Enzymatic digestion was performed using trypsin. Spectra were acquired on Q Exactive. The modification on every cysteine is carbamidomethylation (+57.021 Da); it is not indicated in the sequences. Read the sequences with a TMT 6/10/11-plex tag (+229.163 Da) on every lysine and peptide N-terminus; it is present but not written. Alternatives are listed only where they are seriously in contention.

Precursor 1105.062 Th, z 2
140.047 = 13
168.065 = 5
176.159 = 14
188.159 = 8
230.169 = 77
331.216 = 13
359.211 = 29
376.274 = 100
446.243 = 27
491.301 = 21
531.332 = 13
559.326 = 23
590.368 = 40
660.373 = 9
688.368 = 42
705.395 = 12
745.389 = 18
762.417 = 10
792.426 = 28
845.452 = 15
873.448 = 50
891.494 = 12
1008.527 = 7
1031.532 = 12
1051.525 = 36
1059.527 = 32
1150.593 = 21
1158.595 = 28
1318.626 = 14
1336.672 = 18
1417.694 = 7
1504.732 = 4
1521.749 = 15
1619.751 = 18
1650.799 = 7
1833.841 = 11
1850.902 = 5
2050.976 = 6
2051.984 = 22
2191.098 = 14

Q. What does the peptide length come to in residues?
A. The peptide is 15 residues long.

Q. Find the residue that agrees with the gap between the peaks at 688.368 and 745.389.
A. The difference is 57.021, which corresponds to glycine (G), residue mass 57.021.

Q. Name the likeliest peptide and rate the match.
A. ESLEGQWVCVSDVDK
Confidence: very strong

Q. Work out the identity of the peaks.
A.
230.169 → cleaved tag
331.216 → a1
359.211 → b1
376.274 → y1
446.243 → b2
491.301 → y2
531.332 → a3
559.326 → b3
590.368 → y3
660.373 → a4
688.368 → b4
705.395 → y4
745.389 → b5
792.426 → y5
845.452 → a6
873.448 → b6
891.494 → y6
1031.532 → a7
1051.525 → y7
1059.527 → b7
1150.593 → y8
1158.595 → b8
1318.626 → b9
1336.672 → y9
1417.694 → b10
1504.732 → b11
1521.749 → y11
1619.751 → b12
1650.799 → y12
1833.841 → b14
1850.902 → y14

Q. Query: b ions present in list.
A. b1, b2, b3, b4, b5, b6, b7, b8, b9, b10, b11, b12 and b14.